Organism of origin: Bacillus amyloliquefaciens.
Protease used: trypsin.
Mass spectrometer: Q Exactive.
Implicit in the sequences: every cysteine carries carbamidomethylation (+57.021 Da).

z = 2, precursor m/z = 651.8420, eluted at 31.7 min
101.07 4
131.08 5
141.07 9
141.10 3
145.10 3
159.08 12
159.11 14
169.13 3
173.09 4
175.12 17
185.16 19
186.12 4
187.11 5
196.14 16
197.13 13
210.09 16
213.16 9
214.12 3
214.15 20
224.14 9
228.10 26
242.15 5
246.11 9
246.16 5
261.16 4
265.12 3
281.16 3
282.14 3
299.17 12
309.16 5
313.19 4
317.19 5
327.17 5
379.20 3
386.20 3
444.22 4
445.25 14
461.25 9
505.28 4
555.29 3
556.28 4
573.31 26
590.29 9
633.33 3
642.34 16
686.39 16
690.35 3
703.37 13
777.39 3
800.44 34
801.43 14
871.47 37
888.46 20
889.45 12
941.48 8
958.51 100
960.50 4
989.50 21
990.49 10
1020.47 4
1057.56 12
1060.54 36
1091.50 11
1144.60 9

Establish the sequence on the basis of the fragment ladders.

With a charge of 2+, the precursor at m/z 651.8420 amounts to 1301.669 Da as a neutral molecule.

y series | from C-terminus | start H2O + H+ (19.018):
y1 175.12: +156.10 = R
y2 246.16: +71.04 = A
y3 317.19: +71.03 = A
y4 445.25: +128.06 = Q
y5 573.31: +128.06 = Q
y6 686.39: +113.08 = L/I
y7 800.44: +114.05 = N
y8 871.47: +71.03 = A
y9 958.51: +87.04 = S
y(n) 1144.60: +186.09 = possibly W, or S + V
Mass difference, last y ion to MH+: 158.08 = possibly A + S, or G + T

Reading the b ions from the N-terminus, with a proton (1.007) as the start:
b2 159.08: +158.07 = possibly A + S, or G + T
b3 246.11: +87.03 = S

The complement of y 958.51 lies 99.06 from b 246.11: V

Result: <gap 158.07>SVSANLQQAAR, incomplete where a mass is shown. L is written for L/I.

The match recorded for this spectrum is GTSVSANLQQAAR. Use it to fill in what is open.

158.07 = GT (calculated 158.069)
Total: 1301.669 Da calculated, 1301.669 Da from the precursor.

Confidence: near certain
Peak assignments: [(958.51, "y9"), (871.47, "y8"), (800.44, "y7"), (228.10, "b3-H2O"), (573.31, "y5"), (214.15, "int LQ-CO"), (175.12, "y1"), (686.39, "y6"), (445.25, "y4"), (159.11, "int SV-CO"), (159.08, "b2"), (299.17, "int ANL"), (141.07, "b2-H2O"), (246.11, "b3"), (1144.60, "y11"), (941.48, "y9-NH3"), (187.11, "int SV"), (317.19, "y3"), (242.15, "int LQ"), (327.17, "b4-H2O"), (246.16, "y2"), (131.08, "a2"), (101.07, "imm Q"), (556.28, "y5-NH3"), (386.20, "int SANL")]